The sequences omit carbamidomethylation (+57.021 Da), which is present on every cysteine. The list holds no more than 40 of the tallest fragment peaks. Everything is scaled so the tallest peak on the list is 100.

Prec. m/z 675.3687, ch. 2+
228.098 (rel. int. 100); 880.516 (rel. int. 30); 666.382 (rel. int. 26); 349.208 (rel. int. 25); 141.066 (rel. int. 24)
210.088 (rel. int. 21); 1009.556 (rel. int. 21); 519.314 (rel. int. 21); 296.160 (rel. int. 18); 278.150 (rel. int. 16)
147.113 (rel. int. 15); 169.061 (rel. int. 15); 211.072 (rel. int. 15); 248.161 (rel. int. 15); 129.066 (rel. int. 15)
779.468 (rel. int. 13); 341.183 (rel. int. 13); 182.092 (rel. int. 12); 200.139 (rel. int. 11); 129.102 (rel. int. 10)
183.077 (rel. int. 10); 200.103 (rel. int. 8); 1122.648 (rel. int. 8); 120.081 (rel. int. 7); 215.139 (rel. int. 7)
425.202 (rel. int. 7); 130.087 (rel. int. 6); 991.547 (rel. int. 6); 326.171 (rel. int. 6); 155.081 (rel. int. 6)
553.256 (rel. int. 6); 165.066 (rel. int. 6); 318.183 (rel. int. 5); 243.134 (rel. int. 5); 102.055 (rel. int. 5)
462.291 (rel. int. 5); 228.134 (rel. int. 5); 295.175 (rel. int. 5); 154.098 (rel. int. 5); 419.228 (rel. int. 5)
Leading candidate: (ac)-ANLETLFGLTTK
Confidence in the match: 80%
Close rivals: another sequence or form (prob. 20%)
Observed mass: 1348.723 Da
Identified fragments:
102.055: imm(E)
120.081: imm(F)
129.102: y1-H2O
130.087: y1-NH3
147.113: y1
200.103: a2
200.139: int(NL-CO)
210.088: b2-H2O
211.072: b2-NH3
215.139: int(TL)
228.098: b2
228.134: int(NL)
243.134: int(LE)
248.161: y2
318.183: int(LFG)
341.183: b3
349.208: y3
419.228: int(TLFG)
462.291: y4
519.314: y5
666.382: y6
779.468: y7
880.516: y8
991.547: y9-H2O
1009.556: y9
1122.648: y10

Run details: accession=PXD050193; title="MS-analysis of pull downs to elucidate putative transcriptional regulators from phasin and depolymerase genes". Biological source: Cupriavidus necator H16. Conditions of this sample: strain: Re2058/pCB113 (derived from H16); material: promoter pull-down eluate from crude protein extract; medium: mineral salts medium with canola oil and urea; treatment: promoter DNA pull-down. Proteins were cut into peptides with trypsin. Acquisition instrument: Q Exactive HF. Processing: isotope clusters collapsed and converted to charge 1; other peaks left as measured.